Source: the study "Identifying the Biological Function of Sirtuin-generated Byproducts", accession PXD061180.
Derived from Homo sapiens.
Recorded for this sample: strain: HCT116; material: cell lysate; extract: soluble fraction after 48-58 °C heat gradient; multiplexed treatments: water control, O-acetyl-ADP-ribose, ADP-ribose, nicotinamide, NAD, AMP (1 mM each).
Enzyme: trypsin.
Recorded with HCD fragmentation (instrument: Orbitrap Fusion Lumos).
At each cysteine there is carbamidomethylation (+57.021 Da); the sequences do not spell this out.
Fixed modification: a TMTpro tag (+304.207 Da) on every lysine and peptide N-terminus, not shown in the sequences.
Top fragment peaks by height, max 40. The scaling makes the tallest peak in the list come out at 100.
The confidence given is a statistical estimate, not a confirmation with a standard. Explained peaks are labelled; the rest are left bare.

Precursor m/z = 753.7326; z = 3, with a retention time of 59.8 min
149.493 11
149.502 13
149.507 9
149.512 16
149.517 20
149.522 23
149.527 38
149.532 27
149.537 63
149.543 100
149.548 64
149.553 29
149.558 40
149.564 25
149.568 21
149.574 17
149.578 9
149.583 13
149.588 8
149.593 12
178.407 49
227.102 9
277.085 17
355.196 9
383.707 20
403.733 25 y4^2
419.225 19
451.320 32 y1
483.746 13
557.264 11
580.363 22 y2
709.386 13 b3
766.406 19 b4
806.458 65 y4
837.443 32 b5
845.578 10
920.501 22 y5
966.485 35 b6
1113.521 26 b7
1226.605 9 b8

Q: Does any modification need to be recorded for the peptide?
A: Yes, the peptide carries oxidation on M7.

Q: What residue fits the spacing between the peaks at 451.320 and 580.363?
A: The distance between the peaks is 129.043, which fits the residue mass of glutamate (E), 129.043.

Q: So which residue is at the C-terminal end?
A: That is lysine (K).

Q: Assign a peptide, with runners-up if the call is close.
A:
- FQEGAEM(ox)LLNPEEK | 99%

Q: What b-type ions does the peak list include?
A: b3, b4, b5, b6, b7 and b8.